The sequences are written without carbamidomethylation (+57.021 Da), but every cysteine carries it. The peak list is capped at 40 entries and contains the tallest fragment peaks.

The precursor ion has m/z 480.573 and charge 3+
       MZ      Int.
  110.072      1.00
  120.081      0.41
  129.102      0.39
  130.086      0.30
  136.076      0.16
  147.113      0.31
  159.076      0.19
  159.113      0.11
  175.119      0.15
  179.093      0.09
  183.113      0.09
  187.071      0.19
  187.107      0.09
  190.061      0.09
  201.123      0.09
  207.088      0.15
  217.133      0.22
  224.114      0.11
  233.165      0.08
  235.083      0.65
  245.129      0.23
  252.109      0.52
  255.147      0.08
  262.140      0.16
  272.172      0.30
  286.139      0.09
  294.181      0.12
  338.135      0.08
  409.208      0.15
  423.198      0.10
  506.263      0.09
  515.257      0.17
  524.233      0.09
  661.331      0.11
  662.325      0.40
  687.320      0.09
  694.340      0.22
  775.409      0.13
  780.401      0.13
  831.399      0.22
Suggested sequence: NHPFLHGIDFDK 0.99
Chemical formula: C67H94N18O18 | Calculated monoisotopic mass: 1438.6993 Da | Matched intensity: 62% | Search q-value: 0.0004 | Observed mass: 1438.697 Da | Stretches of unproven order: N1-H2, P3-L5, G7-I8
Annotation:
- 147.11: y_1
- 262.14: y_2
- 409.21: y_3
- 524.23: y_4
- 694.34: y_6
- 831.40: y_7
- 252.11: b_2
- 129.10: y_1-H2O
- 130.09: y_1-NH3
- 235.08: b_2-NH3
- 224.11: a_2
- 217.13: internal-PF-CO
- 245.13: internal-PF
- 286.14: internal-GID
- 423.20: internal-HGID
- 110.07: imm H
- 120.08: imm F

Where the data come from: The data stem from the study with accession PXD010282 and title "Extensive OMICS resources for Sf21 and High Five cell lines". The study covers Spodoptera frugiperda and Trichoplusia ni. Recorded for this sample: strain: Sf21; material: cells; extract: tryptic peptides, high pH reversed-phase prefractionated; method: MaxQuant Andromeda peak list, HCD FTMS. The enzyme used for digestion was trypsin. Processing: isotope clusters collapsed and converted to charge 1; other peaks left as measured.